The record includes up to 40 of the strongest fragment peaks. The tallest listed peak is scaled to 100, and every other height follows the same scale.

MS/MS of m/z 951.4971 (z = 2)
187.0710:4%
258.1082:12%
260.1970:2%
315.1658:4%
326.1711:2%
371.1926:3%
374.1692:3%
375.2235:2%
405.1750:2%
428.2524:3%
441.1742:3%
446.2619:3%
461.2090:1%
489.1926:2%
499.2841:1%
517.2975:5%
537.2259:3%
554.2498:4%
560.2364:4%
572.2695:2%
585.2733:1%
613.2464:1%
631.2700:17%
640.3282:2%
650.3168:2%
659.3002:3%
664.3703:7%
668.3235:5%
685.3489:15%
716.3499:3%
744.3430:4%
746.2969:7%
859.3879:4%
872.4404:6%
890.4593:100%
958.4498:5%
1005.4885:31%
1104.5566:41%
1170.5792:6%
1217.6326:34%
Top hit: DAALSNLLVDPEFAADLK (confident, 99%)
Formula: C85H136N20O29
Calculated mass: 1900.9782 Da
Share of listed intensity explained: 82%
Bond coverage: 13 of 17
Precursor neutral mass: 1900.980 Da
Explained peaks:
mz,ion
260.20,y_2
375.22,y_3
446.26,y_4
517.30,y_5
664.37,y_6
890.46,y_8
1005.49,y_9
1104.56,y_10
1217.63,y_11
187.07,b_2
258.11,b_3
371.19,b_4
572.27,b_6
685.35,b_7
428.25,y_4-H2O
499.28,y_5-H2O
668.32,b_7-NH3
315.17,int(LSN)
374.17,int(PEF)
405.18,int(FAAD)
631.27,int(PEFAAD)

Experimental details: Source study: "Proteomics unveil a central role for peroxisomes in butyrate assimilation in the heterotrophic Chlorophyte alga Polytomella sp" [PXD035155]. The sample was taken from Polytomella sp. SAG 198.80. Experimental condition: strain: SAG 198.80; material: cells; medium: HBP medium with butyrate (1 gC/L); time: exponential growth phase. Enzymatic digestion was performed using trypsin. For these measurements the instrument was Q Exactive HF.